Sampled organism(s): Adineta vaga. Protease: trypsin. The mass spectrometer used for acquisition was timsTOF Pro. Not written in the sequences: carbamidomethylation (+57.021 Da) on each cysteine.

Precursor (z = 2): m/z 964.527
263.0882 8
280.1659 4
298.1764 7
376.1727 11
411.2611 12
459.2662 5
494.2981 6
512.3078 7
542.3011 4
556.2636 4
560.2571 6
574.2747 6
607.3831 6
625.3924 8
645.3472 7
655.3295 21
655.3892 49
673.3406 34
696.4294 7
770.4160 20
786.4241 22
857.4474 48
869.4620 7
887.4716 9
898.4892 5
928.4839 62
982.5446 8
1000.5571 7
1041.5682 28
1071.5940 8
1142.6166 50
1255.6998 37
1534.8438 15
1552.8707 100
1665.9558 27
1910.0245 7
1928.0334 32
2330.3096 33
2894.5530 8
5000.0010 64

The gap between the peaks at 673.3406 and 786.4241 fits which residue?
Measured gap 113.0835 versus residue mass 113.0841: a match to leucine or isoleucine (L/I).

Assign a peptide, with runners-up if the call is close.
MMLPTVITLASDPVANVR
Est. probability: 0.99

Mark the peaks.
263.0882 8 b2
280.1659 4 internal PTV-H2O
298.1764 7 internal PTV
376.1727 11 b3
411.2611 12 internal LPTV
459.2662 5 y4
494.2981 6 unassigned
512.3078 7 internal PTVIT
542.3011 4 unassigned
556.2636 4 b5-H2O
560.2571 6 unassigned
574.2747 6 b5
607.3831 6 unassigned
625.3924 8 internal PTVITL
645.3472 7 a6
655.3295 21 b6-H2O
655.3892 49 y6
673.3406 34 b6
696.4294 7 unassigned
770.4160 20 y7
786.4241 22 b7
857.4474 48 y8
869.4620 7 b8-H2O
887.4716 9 b8
898.4892 5 unassigned
928.4839 62 y9
982.5446 8 b9-H2O
1000.5571 7 b9
1041.5682 28 y10
1071.5940 8 b10
1142.6166 50 y11
1255.6998 37 y12
1534.8438 15 unassigned
1552.8707 100 y15
1665.9558 27 y16
1910.0245 7 unassigned
1928.0334 32 p
2330.3096 33 unassigned
2894.5530 8 unassigned
5000.0010 64 unassigned